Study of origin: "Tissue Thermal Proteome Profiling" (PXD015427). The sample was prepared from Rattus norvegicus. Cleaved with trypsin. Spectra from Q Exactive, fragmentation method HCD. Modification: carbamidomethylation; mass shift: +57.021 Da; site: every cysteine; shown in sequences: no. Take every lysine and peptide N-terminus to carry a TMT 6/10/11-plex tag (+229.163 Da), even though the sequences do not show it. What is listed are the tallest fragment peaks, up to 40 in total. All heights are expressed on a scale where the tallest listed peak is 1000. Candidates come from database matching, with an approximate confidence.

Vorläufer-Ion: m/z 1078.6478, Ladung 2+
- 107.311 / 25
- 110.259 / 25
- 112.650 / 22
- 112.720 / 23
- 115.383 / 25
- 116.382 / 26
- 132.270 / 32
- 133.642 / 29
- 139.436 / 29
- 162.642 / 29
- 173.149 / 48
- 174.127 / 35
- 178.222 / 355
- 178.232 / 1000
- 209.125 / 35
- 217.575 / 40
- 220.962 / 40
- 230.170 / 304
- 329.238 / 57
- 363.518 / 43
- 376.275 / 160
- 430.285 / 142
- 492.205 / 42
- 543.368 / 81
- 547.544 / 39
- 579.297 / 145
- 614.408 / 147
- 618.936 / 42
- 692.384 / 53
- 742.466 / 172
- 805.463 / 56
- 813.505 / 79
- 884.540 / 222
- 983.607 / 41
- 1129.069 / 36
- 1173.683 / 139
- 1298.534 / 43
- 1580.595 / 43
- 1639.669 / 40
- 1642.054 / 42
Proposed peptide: VTLAQAAVPVLCGSALK
Estimated probability: 99%
Alternatives: nothing close
PTMs: only the fixed ones | Formula: C91[13C]8H172N22[15N]2O26S | Calculated monoisotopic mass: 2155.2804 Da | From protein: Ribosome-releasing factor 2, mitochondrial (Gfm2, Q5BJP6) | Location: 318-334 | Protein's organism: Rattus norvegicus | Stretches of unproven order: P9-L16
Annotated peaks:
- 107.311 / 25 unknown
- 110.259 / 25 unknown
- 112.650 / 22 unknown
- 112.720 / 23 unknown
- 115.383 / 25 unknown
- 116.382 / 26 unknown
- 132.270 / 32 unknown
- 133.642 / 29 unknown
- 139.436 / 29 unknown
- 162.642 / 29 unknown
- 173.149 / 48 unknown
- 174.127 / 35 unknown
- 178.222 / 355 unknown
- 178.232 / 1000 unknown
- 209.125 / 35 unknown
- 217.575 / 40 unknown
- 220.962 / 40 unknown
- 230.170 / 304 cleaved tag
- 329.238 / 57 b1
- 363.518 / 43 unknown
- 376.275 / 160 y1
- 430.285 / 142 b2
- 492.205 / 42 unknown
- 543.368 / 81 b3
- 547.544 / 39 unknown
- 579.297 / 145 unknown
- 614.408 / 147 b4
- 618.936 / 42 unknown
- 692.384 / 53 unknown
- 742.466 / 172 b5
- 805.463 / 56 unknown
- 813.505 / 79 b6
- 884.540 / 222 b7
- 983.607 / 41 b8
- 1129.069 / 36 unknown
- 1173.683 / 139 y9
- 1298.534 / 43 unknown
- 1580.595 / 43 unknown
- 1639.669 / 40 unknown
- 1642.054 / 42 unknown